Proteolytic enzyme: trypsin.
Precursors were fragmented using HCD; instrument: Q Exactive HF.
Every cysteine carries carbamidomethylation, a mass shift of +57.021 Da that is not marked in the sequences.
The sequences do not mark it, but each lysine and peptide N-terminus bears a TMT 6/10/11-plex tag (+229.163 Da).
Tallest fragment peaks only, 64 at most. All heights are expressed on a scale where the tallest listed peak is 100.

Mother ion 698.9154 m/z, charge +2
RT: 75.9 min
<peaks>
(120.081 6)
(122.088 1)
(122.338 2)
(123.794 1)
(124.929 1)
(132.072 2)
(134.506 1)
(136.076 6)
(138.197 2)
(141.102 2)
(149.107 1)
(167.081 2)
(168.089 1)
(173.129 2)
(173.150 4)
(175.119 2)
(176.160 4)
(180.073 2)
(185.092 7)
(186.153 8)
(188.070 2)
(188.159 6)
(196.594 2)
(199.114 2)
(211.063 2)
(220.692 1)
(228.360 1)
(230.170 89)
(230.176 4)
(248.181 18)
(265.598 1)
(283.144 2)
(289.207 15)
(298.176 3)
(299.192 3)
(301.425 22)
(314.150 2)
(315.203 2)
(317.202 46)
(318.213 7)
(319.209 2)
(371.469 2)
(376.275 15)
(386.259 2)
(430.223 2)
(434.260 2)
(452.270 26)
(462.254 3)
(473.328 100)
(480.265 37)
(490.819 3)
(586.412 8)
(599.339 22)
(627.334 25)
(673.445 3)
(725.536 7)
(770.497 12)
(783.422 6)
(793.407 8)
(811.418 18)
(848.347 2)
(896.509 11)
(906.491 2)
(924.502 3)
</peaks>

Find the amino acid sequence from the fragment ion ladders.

Neutral mass 1395.816 Da (precursor m/z 698.9154, 2+).

Here is the y series, read from the C-terminus and starting from water plus a proton (19.018):
y1 376.275: +357.257 = K(+229.16)
y2 473.328: +97.053 = P
y3 586.412: +113.084 = L/I
y4 673.445: +87.033 = S
y5 770.497: +97.052 = P
End of the y ladder to MH+: 626.33 = a gap, left open

b ladder, read from the N-terminal end, beginning with a proton (1.007):
b1 317.202: +316.195 = S with the terminal +229.16
b2 480.265: +163.063 = Y
b3 627.334: +147.069 = F
b5 811.418: +184.084 = maybe P + S; order not shown
b6 924.502: +113.084 = L/I
Beyond the last b ion, up to the whole peptide (MH+, less water): 454.31 = maybe K(+229.16) + P; order not shown

Calculated mass 1395.817 Da; matched peptide SYFPSIPK. The steps do not tell L from I, so the letters chosen there are not shown by the ladders.

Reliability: firm, 99%
Assigned peaks: [(120.081, "F immonium"), (136.076, "Y immonium"), (167.081, "int. PS-H2O"), (185.092, "int. PS"), (230.170, "whole tag"), (289.207, "a1"), (298.176, "int. PSI"), (317.202, "b1"), (376.275, "y1"), (452.270, "a2"), (462.254, "b2-H2O"), (473.328, "y2"), (480.265, "b2"), (586.412, "y3"), (599.339, "a3"), (627.334, "b3"), (673.445, "y4"), (770.497, "y5"), (783.422, "a5"), (793.407, "b5-H2O"), (811.418, "b5"), (896.509, "a6"), (906.491, "b6-H2O"), (924.502, "b6")]